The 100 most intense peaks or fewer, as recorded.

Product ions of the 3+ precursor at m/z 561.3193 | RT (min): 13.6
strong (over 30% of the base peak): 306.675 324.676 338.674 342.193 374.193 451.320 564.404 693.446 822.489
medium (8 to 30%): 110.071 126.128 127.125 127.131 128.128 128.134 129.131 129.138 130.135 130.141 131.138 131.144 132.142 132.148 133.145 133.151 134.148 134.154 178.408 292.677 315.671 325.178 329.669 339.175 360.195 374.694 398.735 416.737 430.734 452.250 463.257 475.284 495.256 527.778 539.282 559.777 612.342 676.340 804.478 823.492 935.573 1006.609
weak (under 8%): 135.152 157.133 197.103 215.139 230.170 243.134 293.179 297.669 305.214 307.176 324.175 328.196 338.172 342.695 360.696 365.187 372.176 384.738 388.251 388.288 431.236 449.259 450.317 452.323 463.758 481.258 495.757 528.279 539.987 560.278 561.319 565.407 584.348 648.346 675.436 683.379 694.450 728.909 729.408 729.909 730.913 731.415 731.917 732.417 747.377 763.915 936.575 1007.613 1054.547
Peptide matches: {"[TMTpro]-M[Oxidation]SHALEEIK[TMTpro]": "99%"}
PTMs: a TMTpro tag on the N-terminus, oxidation on M1 and a TMTpro tag on K9 | Elemental formula: C61[13C]14H126N14[15N]4O22S | Calculated mass: 1680.9366 Da | Bond coverage: 8 of 8 | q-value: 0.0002 | From protein: KH domain-containing, RNA-binding, signal transduction-associated protein 2 (KHDRBS2, Q5VWX1) | Position in protein: 148-156 | Precursor neutral mass: 1680.936 Da | Order not fixed by the main ion series: none
Fragment assignments:
- y1, 451.32
- y2, 564.40
- y3, 693.45
- y4, 822.49
- y5, 935.57
- y6, 1006.61
- b1, 452.25
- b2, 539.28
- b3, 676.34
- b3^2, 338.67
- b4, 747.38
- b4^2, 374.19
- b5^2, 430.73
- b6^2, 495.26
- y3-18, 675.44
- y4-18, 804.48
- b2-64, 475.28
- b3-64, 612.34
- b3-18^2, 329.67
- b4-64, 683.38
- b4-18^2, 365.19
- b7-64, 1054.55
- a3, 648.35
- parent-64^3, 539.99
- parent^3, 561.32
- internal LE-28, 215.14
- internal LE, 243.13
- internal LEE, 372.18
- imm. H, 110.07
- tag ion, 305.21
- tag reporter, 126.13
- tag reporter, 127.13
- tag reporter, 127.13
- tag reporter, 128.13
- tag reporter, 128.13
- tag reporter, 129.13
- tag reporter, 129.14
- tag reporter, 130.14
- tag reporter, 130.14
- tag reporter, 131.14
- tag reporter, 131.14
- tag reporter, 132.14
- tag reporter, 132.15
- tag reporter, 133.15
- tag reporter, 133.15
- tag reporter, 134.15
- tag reporter, 134.15
- tag reporter, 135.15
- b3^2 M+1, 339.18
- b4^2 M+1, 374.69
- b5^2 M+1, 431.24
- y1 M+1, 452.32
- b6^2 M+1, 495.76
- y2 M+1, 565.41
- y3 M+1, 694.45
- y4 M+1, 823.49
- y5 M+1, 936.58
- y6 M+1, 1007.61

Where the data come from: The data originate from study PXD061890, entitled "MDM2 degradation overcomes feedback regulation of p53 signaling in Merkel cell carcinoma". Taxon: Homo sapiens. The protease used was trypsin. Fragmentation was carried out by HCD, with Orbitrap Fusion Lumos as the instrument.